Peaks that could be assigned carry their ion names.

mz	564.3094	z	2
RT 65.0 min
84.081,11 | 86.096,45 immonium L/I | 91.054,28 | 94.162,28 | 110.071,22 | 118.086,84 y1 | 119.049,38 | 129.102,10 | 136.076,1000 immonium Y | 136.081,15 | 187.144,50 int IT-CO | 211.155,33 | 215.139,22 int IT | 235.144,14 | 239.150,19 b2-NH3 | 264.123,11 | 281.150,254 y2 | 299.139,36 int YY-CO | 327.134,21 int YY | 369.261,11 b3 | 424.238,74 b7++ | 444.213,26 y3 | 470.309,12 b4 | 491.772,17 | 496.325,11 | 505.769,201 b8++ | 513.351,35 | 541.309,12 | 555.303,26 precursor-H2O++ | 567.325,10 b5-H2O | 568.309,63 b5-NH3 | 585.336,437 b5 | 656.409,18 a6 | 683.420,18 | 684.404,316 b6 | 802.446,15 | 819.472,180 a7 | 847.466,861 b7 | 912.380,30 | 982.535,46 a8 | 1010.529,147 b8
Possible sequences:
1) RVITDVYYV (confident, 99%)
Modified residues: none | Elemental formula: C53H82N12O15 | Explained intensity: 92% | Species: Homo sapiens | Order not fixed by the main ion series: R1-I3

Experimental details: Sample species: Homo sapiens. Experimental condition: run type: fraction series; strain: SK-N-MC expressing HLA-A*02:01; material: cells; health: Ewing sarcoma; treatment: interferon gamma; dose: 100 IU/mL; time: 24 h; extract: HLA class I peptides (bb7.2 immunoprecipitation); fraction: 1. Take into account that no protease digestion was applied to these peptides. Fragmentation by HCD; spectra measured on Orbitrap Fusion.